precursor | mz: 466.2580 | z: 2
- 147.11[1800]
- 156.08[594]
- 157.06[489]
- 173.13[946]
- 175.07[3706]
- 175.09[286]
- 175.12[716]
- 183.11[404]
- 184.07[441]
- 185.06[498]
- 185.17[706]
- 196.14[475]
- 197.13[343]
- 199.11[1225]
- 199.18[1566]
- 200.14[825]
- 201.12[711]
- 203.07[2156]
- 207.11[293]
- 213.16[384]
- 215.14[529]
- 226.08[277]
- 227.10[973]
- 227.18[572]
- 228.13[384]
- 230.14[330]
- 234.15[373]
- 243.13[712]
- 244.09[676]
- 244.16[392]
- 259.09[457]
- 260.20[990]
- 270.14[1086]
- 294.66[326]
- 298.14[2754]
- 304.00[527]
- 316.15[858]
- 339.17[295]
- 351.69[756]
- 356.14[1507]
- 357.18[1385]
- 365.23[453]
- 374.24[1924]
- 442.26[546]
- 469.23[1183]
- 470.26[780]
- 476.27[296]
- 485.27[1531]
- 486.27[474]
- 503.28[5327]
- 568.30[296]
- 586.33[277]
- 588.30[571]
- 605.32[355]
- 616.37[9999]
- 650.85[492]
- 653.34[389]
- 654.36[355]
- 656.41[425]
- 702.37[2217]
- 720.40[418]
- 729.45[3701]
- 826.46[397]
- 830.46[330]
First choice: DSLIENLK [confident, 99%]
Modifications: none
Calculated monoisotopic mass: 930.5022 Da
Precursor mass error: -0.8 ppm
Backbone bonds with an ion: 6 of 7
Protein match: General vesicular transport factor p115 (USO1, P41541)
Protein positions: 757-764
Order not shown by the fragments: D1-S2
Marked peaks:
147.11	y(1)
173.13	int. SL-CO
175.07	a(2)
183.11	int. SL-H2O
185.06	b(2)-H2O
199.18	int. LI-CO
200.14	int. NL-CO
201.12	int. SL
203.07	b(2)
215.14	int. IE-CO
226.08	int. EN-H2O
227.18	int. LI
228.13	int. NL
243.13	int. IE
244.09	int. EN
260.20	y(2)
298.14	b(3)-H2O
316.15	b(3)
339.17	int. IEN-H2O
357.18	int. IEN
365.23	y(6)^2
374.24	y(3)
470.26	int. LIEN
485.27	y(4)-H2O
503.28	y(4)
616.37	y(5)
729.45	y(6)

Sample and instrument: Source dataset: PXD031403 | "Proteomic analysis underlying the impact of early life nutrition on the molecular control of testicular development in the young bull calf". Sample species: Bos taurus. Recorded for this sample: material: testes parenchyma. Protein digestion was performed with trypsin. Instrument: Q Exactive; fragmentation: HCD.